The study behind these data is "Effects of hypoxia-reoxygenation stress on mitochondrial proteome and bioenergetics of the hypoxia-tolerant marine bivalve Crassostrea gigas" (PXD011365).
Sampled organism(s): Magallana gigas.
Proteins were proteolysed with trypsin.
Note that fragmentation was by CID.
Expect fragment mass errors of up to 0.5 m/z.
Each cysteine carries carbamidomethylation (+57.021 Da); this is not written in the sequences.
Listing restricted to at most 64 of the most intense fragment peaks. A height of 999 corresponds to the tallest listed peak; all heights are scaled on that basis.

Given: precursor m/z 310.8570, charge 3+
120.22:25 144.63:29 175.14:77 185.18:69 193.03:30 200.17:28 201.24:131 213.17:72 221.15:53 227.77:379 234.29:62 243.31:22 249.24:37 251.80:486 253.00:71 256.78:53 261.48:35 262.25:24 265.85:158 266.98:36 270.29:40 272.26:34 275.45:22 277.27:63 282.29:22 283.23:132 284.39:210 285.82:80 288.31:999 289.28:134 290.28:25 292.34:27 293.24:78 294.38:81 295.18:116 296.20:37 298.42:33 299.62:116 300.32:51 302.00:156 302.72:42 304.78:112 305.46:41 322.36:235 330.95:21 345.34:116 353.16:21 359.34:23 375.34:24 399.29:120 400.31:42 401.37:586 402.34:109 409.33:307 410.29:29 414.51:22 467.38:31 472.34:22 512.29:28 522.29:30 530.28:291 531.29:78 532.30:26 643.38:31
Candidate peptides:
- LREMLIR - high
Elemental formula: C40H75N13O10S; Precursor mass error: +1.2 ppm; Explained intensity: 46%; Bonds covered: 5 of 6; Measured neutral mass: 929.549 Da; Residues the ladder does not order: R2-E3
Fragment ions:
175.14  y1
288.31  y2
401.37  y3
201.24  y3^2
409.33  y6^2
399.29  b3
530.28  b4
265.85  b4^2
643.38  b5
322.36  b5^2 or y5-H2O^2
402.34  y3 iso1
531.29  b4 iso1